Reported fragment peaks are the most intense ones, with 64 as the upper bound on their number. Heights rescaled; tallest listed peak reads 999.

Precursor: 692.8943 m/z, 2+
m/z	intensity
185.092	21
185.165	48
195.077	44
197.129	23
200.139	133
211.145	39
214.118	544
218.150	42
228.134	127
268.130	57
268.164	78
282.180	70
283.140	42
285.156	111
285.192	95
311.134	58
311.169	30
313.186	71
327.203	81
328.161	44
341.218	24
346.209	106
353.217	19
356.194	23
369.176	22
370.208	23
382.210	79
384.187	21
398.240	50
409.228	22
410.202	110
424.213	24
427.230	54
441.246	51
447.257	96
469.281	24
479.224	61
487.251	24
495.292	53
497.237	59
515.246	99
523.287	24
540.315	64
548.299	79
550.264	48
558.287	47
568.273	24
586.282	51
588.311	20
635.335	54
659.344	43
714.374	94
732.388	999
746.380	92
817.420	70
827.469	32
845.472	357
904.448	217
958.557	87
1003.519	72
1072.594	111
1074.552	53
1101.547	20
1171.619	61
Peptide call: AAAVNIIPSTTGAAK - 99%
Modifications: none
Molecular formula: C60H105N17O20
Theoretical neutral mass: 1383.7722 Da
Explained intensity: 68%
Bonds covered: 10 of 14
Protein's organism: Leishmania mexicana
Precursor neutral mass: 1383.774 Da
Stretches of unproven order: G12-A13, A14-K15
Peak identities:
* 732.39 = y8
* 214.12 = b3
* 845.47 = y9
* 200.14 = y2-H2O
* 228.13 = internal NI
* 1072.59 = y11
* 285.16 = internal AVN
* 410.20 = b5-NH3
* 346.21 = y4
* 515.25 = internal PSTTGA
* 447.26 = y5
* 285.19 = a4
* 714.37 = y8-H2O
* 958.56 = y10
* 327.20 = internal VNI
* 548.30 = y6
* 313.19 = b4
* 540.32 = b6
* 635.34 = y7
* 427.23 = b5
* 398.24 = internal AVNI
* 218.15 = y2
* 211.15 = internal IP
* 827.47 = y9-H2O
* 341.22 = internal NII
* 523.29 = b6-NH3
* 356.19 = internal AAVN
* 185.09 = internal PS

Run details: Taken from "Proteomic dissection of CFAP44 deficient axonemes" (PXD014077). Sample: Leishmania mexicana MHOM/GT/2001/U1103. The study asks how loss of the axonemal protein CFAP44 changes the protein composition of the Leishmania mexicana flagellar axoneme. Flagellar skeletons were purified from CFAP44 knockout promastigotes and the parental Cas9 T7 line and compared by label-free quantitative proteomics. Recorded for this sample: strain: MHOM/GT/2001/U1103 Cas9 T7; material: flagellar skeletons (axonemes) of promastigotes; genotype: parental (Cas9 T7); extract: detergent- and salt-insoluble flagellar skeleton fraction. Digestion: trypsin. Mass spectrometer: Q Exactive. Fragmentation method: HCD.